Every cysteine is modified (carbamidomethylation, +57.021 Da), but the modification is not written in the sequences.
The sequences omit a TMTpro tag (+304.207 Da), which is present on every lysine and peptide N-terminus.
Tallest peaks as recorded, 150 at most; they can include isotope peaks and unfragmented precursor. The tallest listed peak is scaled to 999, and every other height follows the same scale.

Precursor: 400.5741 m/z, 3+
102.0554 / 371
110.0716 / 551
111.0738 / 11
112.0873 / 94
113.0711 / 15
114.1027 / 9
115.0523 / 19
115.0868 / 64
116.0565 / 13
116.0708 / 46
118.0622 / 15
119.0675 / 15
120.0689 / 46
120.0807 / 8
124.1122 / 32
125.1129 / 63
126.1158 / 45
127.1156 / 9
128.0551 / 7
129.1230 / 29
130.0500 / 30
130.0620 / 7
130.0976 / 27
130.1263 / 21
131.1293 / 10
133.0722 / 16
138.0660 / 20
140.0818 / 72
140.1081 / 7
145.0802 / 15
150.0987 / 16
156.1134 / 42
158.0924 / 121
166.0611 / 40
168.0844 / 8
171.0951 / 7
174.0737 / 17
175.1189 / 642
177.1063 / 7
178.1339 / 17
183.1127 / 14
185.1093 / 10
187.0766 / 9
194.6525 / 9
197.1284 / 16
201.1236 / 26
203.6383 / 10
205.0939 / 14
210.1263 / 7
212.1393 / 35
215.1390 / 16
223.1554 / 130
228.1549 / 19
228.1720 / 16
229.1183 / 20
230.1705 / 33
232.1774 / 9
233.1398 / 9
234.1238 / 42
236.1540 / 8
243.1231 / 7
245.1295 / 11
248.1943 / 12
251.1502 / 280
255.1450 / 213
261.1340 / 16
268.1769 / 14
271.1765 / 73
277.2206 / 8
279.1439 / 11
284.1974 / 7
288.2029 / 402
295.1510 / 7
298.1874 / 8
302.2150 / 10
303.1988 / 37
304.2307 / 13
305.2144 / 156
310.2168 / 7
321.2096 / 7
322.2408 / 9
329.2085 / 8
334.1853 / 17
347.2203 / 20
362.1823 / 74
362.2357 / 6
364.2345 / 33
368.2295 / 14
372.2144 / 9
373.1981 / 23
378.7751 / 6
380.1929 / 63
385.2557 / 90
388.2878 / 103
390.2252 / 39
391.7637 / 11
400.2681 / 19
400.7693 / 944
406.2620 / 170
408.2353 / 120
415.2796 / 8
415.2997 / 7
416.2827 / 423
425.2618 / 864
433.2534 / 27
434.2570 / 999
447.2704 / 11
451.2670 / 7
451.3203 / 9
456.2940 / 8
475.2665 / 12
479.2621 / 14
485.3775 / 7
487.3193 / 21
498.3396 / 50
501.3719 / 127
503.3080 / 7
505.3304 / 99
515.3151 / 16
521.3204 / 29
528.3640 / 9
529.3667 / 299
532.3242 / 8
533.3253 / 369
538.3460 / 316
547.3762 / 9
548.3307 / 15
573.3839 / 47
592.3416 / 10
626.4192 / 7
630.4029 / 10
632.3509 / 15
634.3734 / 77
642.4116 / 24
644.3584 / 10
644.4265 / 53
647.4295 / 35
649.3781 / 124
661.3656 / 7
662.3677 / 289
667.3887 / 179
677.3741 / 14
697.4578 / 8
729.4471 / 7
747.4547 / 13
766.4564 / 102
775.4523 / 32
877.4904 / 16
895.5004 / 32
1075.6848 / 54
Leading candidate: EVELHLR, high
Chemical formula: C47[13C]7H91N13[15N]2O15
Calculated mass: 1198.6995 Da
Error: +0.8 ppm
Bond coverage: 6 of 6
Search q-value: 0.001
Source protein: Laminin subunit alpha-3 (LAMA3, Q16787)
Protein positions: 941-947
Observed mass: 1198.700 Da
Identified fragments:
* 102.0554 = Imm-E
* 110.0716 = Imm-H
* 111.0738 = Imm-H 13C
* 112.0873 = Imm-R-NH3
* 126.1158 = tag reporter
* 158.0924 = y1-NH3
* 175.1189 = y1
* 201.1236 = internal VE-CO
* 223.1554 = internal LH-CO
* 229.1183 = internal VE
* 251.1502 = internal LH
* 271.1765 = y2-NH3
* 288.2029 = y2
* 305.2144 = cleaved tag
* 362.1823 = internal ELH-H2O
* 364.2345 = internal LHL
* 380.1929 = internal ELH
* 406.2620 = a1
* 408.2353 = y3-NH3
* 425.2618 = y3
* 434.2570 = b1
* 479.2621 = internal VELH
* 505.3304 = a2
* 515.3151 = b2-H2O
* 521.3204 = y4-NH3
* 533.3253 = b2
* 538.3460 = y4
* 634.3734 = a3
* 644.3584 = b3-H2O
* 649.3781 = y5-H2O
* 662.3677 = b3
* 667.3887 = y5
* 747.4547 = a4
* 766.4564 = y6
* 775.4523 = b4

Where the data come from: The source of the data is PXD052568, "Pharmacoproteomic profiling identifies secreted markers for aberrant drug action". Sample source (organism): Homo sapiens. Sample conditions: strain: HepaRG. Protein cleavage by trypsin.